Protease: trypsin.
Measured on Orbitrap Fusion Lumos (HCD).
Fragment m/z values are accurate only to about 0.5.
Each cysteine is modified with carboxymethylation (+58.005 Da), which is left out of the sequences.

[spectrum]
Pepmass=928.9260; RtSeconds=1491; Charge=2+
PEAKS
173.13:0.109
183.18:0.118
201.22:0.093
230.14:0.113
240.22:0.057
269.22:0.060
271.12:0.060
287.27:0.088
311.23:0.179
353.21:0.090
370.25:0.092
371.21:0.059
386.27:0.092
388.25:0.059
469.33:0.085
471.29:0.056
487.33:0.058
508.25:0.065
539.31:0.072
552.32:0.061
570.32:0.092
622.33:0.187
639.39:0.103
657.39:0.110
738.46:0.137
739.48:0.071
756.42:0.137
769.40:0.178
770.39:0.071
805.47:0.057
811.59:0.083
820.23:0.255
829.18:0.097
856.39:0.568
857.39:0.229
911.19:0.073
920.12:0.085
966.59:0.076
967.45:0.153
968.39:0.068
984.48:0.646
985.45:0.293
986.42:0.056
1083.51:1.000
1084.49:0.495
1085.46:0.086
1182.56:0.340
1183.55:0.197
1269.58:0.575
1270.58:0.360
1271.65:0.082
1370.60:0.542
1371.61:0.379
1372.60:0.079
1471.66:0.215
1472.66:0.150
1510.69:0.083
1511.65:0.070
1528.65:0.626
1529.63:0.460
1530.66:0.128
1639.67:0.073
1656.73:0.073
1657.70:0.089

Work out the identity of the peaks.
508.25 [y4]; 622.33 [y5 +N]; 769.40 [y6 +F]; 856.39 [y7 +S]; 984.48 [y8 +Q]; 1083.51 [y9 +V]; 1182.56 [y10 +V]; 1269.58 [y11 +S]; 1370.60 [y12 +T]; 1471.66 [y13 +T]; 1528.65 [y14 +G]; 1656.73 [y15 +Q]; 829.18 [y15++]; 201.22 [b2 +VT]; 386.27 [b4 +QG]; 487.33 [b5 +T]; 967.45 [y8-NH3]; 1510.69 [y14-H2O]; 1639.67 [y15-NH3]; 183.18 [b2-H2O]; 311.23 [b3-H2O]; 469.33 [b5-H2O]; 570.32 [b6-H2O]; 657.39 [b7-H2O]; 756.42 [b8-H2O]; 173.13 [a2]; 920.12 [precursor-H2O++]; 770.39 [y6 13C]; 857.39 [y7 13C]; 968.39 [y8-NH3 13C]; 985.45 [y8 13C]; 1084.49 [y9 13C]; 1183.55 [y10 13C]; 1270.58 [y11 13C]; 1371.61 [y12 13C]; 1472.66 [y13 13C]; 1529.63 [y14 13C]; 1657.70 [y15 13C]

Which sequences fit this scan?
VTQGTTSVVQSFNRGDC (secure, 99%)

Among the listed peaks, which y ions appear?
y4, y5, y6, y7, y8, y9, y10, y11, y12, y13, y14 and y15.

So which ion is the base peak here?
The peak at m/z 1083.51 is y9: the last 9 residues (VQSFNRGDC), charge 1+.